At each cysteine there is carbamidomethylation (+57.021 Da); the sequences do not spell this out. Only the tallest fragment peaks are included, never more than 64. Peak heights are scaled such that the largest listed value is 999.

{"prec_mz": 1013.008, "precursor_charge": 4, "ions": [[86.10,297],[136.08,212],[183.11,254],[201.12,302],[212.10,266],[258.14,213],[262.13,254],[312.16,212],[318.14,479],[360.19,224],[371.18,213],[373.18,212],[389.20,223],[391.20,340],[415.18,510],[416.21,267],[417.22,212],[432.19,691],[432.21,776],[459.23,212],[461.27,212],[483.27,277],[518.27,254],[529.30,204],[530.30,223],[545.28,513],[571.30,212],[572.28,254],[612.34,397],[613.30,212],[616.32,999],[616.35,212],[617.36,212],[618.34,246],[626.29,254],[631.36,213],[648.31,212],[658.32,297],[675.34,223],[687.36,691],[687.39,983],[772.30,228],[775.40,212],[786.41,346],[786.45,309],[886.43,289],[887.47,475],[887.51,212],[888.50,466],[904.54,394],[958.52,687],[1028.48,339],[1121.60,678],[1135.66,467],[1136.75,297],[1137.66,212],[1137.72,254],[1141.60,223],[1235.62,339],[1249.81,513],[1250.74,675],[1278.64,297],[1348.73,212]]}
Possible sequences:
- VTEELWQAALSTLNPNPTDSCPLYLNYATVAALPCR (prob. 90%)
Modifications: only the fixed ones; Molecular formula: C179H278N46O57S2; Monoisotopic mass: 4047.9710 Da; Matched intensity: 35%; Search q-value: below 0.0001; Observed mass: 4048.003 Da; Order not shown by the fragments: V1-T2, E3-L5, W6-Q7, A8-L10, S11-Y24, N26-Y27, T29-V30, P34-R36
Interpreted peaks: 136.08 (Imm-Y); 183.11 (b2-H2O); 201.12 (b2); 312.16 (b3-H2O); 391.20 (internal-YLN); 415.18 (y3-NH3); 416.21 (internal-STLN); 432.21 (y3); 545.28 (y4); 572.28 (b5); 616.32 (y5); 687.36 (y6); 886.43 (b7); 887.47 (y8); 958.52 (y9); 1141.60 (b10); 1235.62 (y11); 1348.73 (y12)

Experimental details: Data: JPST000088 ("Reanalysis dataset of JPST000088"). This sample is of Homo sapiens origin. Raw data were re-searched with three search engines and a combined score under target-decoy FDR control. Runs are repeated analyses of the same fibroblast line, with no experimental groups. Protease used: trypsin. Measurements were performed with TripleTOF 5600 as the instrument.